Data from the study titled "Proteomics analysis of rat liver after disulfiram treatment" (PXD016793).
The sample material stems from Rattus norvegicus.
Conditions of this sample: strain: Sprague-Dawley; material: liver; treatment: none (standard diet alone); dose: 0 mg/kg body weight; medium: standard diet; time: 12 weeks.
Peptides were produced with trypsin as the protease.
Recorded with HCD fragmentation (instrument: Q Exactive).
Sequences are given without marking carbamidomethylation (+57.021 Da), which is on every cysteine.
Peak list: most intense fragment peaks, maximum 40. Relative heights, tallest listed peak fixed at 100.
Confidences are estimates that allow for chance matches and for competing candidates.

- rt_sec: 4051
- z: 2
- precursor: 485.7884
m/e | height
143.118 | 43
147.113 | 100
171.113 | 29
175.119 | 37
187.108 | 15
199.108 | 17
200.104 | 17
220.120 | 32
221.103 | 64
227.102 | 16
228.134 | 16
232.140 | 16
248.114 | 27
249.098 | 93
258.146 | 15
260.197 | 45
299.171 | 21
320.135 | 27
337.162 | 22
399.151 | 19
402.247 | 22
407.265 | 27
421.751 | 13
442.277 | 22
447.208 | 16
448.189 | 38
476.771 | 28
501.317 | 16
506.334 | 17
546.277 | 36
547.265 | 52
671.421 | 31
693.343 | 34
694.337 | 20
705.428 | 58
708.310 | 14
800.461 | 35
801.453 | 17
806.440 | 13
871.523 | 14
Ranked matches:
1. VAEGLVLNR | 0.99
Precursor mass error: +1.6 ppm
Intensity explained: 18%
Bond coverage: 5 of 8
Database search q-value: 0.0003
Protein: Serine hydrolase-like 2 (Serhl2, D4A071)
Measured neutral mass: 969.562 Da
Order not fixed by the main ion series: V1-A2, G4-L5, L7-N8
Peaks accounted for: y(1) (175.119), y(3) (402.247), y(4) (501.317), y(6) (671.421), y(7) (800.461), b(2) (171.113), a(2) (143.118)